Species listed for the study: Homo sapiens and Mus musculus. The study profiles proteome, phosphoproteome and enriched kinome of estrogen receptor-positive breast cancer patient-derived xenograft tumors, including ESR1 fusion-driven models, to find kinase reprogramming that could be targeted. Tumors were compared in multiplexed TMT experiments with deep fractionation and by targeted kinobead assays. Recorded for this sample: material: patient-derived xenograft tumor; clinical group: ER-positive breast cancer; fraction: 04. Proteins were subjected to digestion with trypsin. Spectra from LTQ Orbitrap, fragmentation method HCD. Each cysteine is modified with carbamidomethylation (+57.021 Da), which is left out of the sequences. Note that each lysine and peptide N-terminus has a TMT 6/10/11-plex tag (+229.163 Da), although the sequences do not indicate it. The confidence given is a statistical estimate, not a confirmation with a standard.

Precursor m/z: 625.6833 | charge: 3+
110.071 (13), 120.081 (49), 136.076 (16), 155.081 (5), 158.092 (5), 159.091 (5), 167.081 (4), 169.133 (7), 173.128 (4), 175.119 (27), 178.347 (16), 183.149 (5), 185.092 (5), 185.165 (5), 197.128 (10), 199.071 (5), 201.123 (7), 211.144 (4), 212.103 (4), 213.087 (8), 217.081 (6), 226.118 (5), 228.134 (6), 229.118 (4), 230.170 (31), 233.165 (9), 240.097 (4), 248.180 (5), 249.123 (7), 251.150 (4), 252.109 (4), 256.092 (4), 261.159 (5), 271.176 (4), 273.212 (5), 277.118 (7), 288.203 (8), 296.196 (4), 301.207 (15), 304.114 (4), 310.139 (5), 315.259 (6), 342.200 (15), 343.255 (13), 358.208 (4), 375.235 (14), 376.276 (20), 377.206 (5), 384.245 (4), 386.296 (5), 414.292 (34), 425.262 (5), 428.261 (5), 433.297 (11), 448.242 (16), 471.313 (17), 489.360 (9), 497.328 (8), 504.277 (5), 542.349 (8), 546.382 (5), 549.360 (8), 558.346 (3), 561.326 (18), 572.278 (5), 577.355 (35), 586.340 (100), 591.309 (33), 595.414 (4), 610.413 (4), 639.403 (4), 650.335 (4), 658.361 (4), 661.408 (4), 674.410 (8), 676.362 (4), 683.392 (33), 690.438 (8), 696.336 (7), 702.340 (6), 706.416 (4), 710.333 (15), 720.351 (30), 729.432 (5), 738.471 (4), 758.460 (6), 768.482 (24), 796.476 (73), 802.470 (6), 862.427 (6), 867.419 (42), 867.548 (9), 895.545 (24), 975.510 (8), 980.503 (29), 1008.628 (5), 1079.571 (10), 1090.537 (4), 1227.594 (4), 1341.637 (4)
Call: LQDPLVLFESESLR, confident
Modified residues: only the fixed ones
Cleavages seen: 13 of 13
Protein match: BLOC-2 complex member HPS5 (HPS5, Q9UPZ3)
Measured neutral mass: 1874.028 Da
Order not shown by the fragments: none
Labelled peaks:
175.119  y1
288.203  y2
375.235  y3
504.277  y4
591.309  y5
720.351  y6
867.419  y7
980.503  y8
1079.571  y9
343.255  b1
471.313  b2
586.340  b3
683.392  b4
796.476  b5
895.545  b6
1008.628  b7
158.092  y1-NH3
271.176  y2-NH3
358.208  y3-NH3
702.340  y6-H2O
315.259  a1
558.346  a3
768.482  a5
867.548  a6
173.128  internal-SL-CO
183.149  internal-PL-CO
185.092  internal-DP-CO
199.071  internal-ES-H2O
201.123  internal-SL
211.144  internal-PL
213.087  internal-DP
217.081  internal-ES
233.165  internal-LF-CO
249.123  internal-FE-CO
261.159  internal-LF
277.118  internal-FE
304.114  internal-SES
120.081  imm(F)
230.170  intact tag